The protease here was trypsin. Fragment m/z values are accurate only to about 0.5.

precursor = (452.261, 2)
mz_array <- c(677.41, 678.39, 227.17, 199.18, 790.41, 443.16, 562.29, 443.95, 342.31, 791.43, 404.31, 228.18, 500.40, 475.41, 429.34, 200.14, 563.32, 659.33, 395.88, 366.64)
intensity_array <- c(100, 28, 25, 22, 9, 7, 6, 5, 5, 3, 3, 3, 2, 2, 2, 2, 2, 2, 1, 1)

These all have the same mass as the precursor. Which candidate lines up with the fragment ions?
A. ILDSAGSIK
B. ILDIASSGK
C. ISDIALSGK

A. Matched fragment ions of the b and y series: 10 for A, 6 for B and 6 for C.

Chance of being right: 0.99
Fragment annotation: {"677.41": "y7+", "678.39": "y7+ isotope", "227.17": "b2+", "199.18": "a2+", "790.41": "y8+", "443.16": "precursor-H2O++", "562.29": "y6+", "342.31": "b3+", "791.43": "y8+ isotope", "404.31": "y4+", "500.40": "b5+", "429.34": "b4+", "563.32": "y6+ isotope"}